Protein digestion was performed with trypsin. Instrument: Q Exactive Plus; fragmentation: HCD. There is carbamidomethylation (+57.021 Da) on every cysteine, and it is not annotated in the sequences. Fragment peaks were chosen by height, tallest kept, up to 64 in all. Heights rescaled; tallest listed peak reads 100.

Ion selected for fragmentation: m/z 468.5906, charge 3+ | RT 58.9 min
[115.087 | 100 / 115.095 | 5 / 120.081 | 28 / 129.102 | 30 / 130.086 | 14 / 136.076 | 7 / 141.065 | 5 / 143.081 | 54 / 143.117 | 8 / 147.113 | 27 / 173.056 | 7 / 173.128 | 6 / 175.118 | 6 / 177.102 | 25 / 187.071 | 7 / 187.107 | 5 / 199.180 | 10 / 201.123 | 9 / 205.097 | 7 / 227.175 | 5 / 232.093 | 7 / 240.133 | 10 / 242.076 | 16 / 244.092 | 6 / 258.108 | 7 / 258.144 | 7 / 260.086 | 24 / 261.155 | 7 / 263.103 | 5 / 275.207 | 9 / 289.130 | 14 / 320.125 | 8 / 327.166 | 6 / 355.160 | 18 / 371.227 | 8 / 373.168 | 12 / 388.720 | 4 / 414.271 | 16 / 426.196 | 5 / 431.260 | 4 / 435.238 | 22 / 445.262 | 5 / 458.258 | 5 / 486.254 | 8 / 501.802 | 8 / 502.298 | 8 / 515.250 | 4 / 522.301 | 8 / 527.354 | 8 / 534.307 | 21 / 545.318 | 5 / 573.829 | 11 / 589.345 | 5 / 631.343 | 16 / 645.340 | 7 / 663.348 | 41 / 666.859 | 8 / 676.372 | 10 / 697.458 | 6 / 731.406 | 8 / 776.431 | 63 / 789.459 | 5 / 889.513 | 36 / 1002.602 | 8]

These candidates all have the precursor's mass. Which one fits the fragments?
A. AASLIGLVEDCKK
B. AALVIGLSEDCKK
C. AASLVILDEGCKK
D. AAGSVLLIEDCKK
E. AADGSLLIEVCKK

E, AADGSLLIEVCKK. Matched b and y ion counts: 6 for A, 6 for B, 6 for C, 6 for D and 18 for E.

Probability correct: 99%
Explained peaks: 115.087 [a2]; 129.102 [y1-H2O]; 130.086 [y1-NH3]; 143.081 [b2]; 147.113 [y1]; 173.056 [int. DG]; 173.128 [int. SL-CO]; 187.071 [int. AD]; 199.180 [int. LL-CO]; 201.123 [int. SL]; 227.175 [int. LL]; 240.133 [int. GSL-H2O]; 242.076 [int. DGS-H2O]; 244.092 [int. ADG]; 258.108 [b3]; 258.144 [int. GSL]; 260.086 [int. DGS]; 275.207 [y2]; 289.130 [int. CK]; 371.227 [int. GSLL]; 373.168 [int. DGSL]; 388.720 [y6^2]; 435.238 [y3]; 445.262 [y7^2]; 501.802 [y8^2]; 515.250 [b6]; 534.307 [y4]; 545.318 [y9^2]; 573.829 [y10^2]; 631.343 [y11^2]; 645.340 [y5-H2O]; 663.348 [y5]; 666.859 [y12^2]; 776.431 [y6]; 889.513 [y7]; 1002.602 [y8]